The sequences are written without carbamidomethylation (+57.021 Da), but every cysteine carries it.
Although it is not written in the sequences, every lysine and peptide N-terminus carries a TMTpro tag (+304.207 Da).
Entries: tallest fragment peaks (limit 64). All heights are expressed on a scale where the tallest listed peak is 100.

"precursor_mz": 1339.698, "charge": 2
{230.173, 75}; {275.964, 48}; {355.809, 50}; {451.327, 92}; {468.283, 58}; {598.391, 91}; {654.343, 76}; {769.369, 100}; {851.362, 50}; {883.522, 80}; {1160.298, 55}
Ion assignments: 451.327 is y1 +K, 598.391 is y2 +F, 883.522 is y5 +GID, 468.283 is b1 +Y, 654.343 is b3 +AD, 769.369 is b4 +D
Leading candidate: YADDSFTSAFVSTVGIDFK (confidence 90%)
Mods: only the fixed ones; Formula: C111[13C]14H186N22[15N]4O38; Monoisotopic mass: 2677.3772 Da; Cleavages seen: 6 of 18

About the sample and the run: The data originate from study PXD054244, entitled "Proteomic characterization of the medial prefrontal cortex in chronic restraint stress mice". Sample origin: Mus musculus. Sample conditions: material: medial prefrontal cortex. The digest was prepared with trypsin. Note that the instrument was Orbitrap Fusion Lumos.